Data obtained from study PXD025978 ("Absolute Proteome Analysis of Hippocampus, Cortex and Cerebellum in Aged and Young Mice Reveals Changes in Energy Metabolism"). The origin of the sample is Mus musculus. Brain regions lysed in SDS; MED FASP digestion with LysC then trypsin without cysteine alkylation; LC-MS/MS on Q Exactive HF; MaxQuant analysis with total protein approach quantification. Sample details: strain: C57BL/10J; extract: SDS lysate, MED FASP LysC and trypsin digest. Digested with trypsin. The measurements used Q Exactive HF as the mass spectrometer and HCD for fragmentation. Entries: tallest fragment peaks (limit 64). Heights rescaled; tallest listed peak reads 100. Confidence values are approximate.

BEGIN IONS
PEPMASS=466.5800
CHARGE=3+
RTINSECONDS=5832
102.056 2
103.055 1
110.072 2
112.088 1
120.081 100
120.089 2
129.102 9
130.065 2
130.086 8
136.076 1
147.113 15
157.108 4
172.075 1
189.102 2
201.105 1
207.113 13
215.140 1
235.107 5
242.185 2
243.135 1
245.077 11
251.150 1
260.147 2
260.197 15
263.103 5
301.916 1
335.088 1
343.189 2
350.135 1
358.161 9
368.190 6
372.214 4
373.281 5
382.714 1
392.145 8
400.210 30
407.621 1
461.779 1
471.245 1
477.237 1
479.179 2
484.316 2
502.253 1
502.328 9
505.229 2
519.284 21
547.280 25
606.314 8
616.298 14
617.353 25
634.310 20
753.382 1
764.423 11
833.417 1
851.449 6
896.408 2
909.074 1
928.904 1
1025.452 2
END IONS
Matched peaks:
y1: 147.113
y2: 260.197
y3: 373.281
y4: 502.328
y5: 617.353
y6: 764.423
y6^2: 382.714
y7: 851.449
b2: 343.189
b3: 400.210
b4: 547.280
b5: 634.310
b7: 896.408
b8: 1025.452
y1-H2O: 129.102
y1-NH3: 130.086
y2-H2O: 242.185
y4-H2O: 484.316
b5-H2O: 616.298
a3: 372.214
a4: 519.284
a5: 606.314
internal FS-CO: 207.113
internal EI-CO: 215.140
internal FS: 235.107
internal EI: 243.135
internal DE: 245.077
internal FD: 263.103
internal SFD: 350.135
internal DEI: 358.161
internal FDE: 392.145
internal DEIL: 471.245
internal SFDE: 479.179
internal FDEI: 505.229
imm. E: 102.056
imm. R-NH3: 112.088
imm. F: 120.081
Likeliest peptide: RWGFSFDEILK
Certainty: 99%
Mods: none
Elemental formula: C67H96N16O17
Theoretical neutral mass: 1396.7139 Da
Intensity explained: 92%
Backbone bonds with an ion: 9 of 10
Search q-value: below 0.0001
Organism: Mus musculus
Observed mass: 1396.718 Da
Residues the ladder does not order: R1-W2